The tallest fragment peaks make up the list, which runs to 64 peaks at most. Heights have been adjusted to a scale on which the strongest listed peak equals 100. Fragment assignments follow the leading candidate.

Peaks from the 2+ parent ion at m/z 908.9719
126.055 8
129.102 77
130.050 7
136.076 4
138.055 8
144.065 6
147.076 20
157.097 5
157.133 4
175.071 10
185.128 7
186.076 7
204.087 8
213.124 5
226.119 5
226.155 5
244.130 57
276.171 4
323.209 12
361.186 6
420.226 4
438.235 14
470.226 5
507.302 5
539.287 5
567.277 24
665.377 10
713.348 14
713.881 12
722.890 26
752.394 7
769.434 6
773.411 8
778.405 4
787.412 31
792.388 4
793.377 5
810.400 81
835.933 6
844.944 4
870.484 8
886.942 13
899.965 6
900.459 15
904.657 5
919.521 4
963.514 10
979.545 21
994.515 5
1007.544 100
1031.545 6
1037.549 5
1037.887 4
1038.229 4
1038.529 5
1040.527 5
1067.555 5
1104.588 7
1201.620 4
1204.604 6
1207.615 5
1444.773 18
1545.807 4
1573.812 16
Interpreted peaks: 147.076 y1, 244.130 y2, 713.348 y6, 810.400 y7, 1204.604 y10, 752.394 y12++, 185.128 b2, 769.434 b6, 870.484 b7, 1007.544 b8, 1104.588 b9, 665.377 b11++, 1444.773 b12, 722.890 b12++, 1573.812 b13, 787.412 b13++, 835.933 b14++, 130.050 y1-NH3, 226.119 y2-H2O, 792.388 y7-H2O, 793.377 y7-NH3, 713.881 b12-H2O++, 778.405 b13-H2O++, 157.133 a2, 979.545 a8, 899.965 prec-H2O++, 900.459 prec-NH3++, 226.155 internal-PK, 323.209 internal-PPK, 438.235 internal-PPKD, 470.226 internal-PKDE, 567.277 internal-PPKDE
Likeliest peptide: ALEWIRTHPPKDEPQ
P(correct): 99%
Monoisotopic mass: 1815.9268 Da
Error: +1.4 ppm
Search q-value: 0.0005
Protein's organism: Hermetia illucens
Measured neutral mass: 1815.929 Da
Stretches of unproven order: A1-L2, W4-I5, P10-K11

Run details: Sample from Hermetia illucens. Sample conditions: material: whole larvae; time: fifth-instar larvae, 24 h after challenge; treatment: untreated control; extract: 8 M urea lysate, ultrafiltration filtrate (peptides). The peptides were measured without protease digestion. The spectra come from Q Exactive HF-X, and fragmentation was by HCD.